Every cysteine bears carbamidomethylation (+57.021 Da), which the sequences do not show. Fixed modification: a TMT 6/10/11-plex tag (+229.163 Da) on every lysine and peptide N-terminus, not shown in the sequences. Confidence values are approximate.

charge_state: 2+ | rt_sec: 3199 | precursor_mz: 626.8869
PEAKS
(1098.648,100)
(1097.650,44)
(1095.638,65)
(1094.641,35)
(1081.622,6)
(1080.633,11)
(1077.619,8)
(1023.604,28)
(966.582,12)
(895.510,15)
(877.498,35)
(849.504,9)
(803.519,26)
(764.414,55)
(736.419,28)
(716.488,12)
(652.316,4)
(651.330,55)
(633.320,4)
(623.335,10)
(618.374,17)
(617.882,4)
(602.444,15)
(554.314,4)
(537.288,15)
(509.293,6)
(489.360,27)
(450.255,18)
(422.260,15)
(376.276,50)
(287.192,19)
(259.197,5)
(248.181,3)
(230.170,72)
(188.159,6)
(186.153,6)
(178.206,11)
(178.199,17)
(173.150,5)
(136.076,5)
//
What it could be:
1) GYSNLLK (near certain)
Modified residues: only the fixed ones; Chemical formula: C52[13C]8H99N11[15N]2O15; Calculated monoisotopic mass: 1251.7593 Da; Explained intensity: 58%; Organism: Mus musculus; Measured neutral mass: 1251.759 Da; Residues whose order the peaks leave open: none
Annotation: 136.076 [immonium Y]; 230.170 [cleaved tag]; 259.197 [a1]; 287.192 [b1]; 376.276 [y1]; 422.260 [a2]; 450.255 [b2]; 489.360 [y2]; 509.293 [a3]; 537.288 [b3]; 602.444 [y3]; 617.882 [prec-H2O++]; 618.374 [prec-NH3++]; 623.335 [a4]; 633.320 [b4-H2O]; 651.330 [b4]; 716.488 [y4]; 736.419 [a5]; 764.414 [b5]; 803.519 [y5]; 849.504 [a6]; 877.498 [b6]; 966.582 [y6]

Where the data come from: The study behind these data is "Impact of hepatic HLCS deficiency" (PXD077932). The sample comes from Mus musculus. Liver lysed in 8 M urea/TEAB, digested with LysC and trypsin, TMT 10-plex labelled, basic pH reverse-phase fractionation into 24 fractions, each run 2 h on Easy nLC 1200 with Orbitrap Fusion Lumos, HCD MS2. Conditions of this sample: run type: fraction series; material: liver; genotype: Hlcs floxed; time: 24 h fasted; tmt mix: eGFP-injected control and iCre-injected Hlcs liver knockout; fraction: 10. The protease used was trypsin. The spectra come from Orbitrap Fusion Lumos, and fragmentation was by HCD.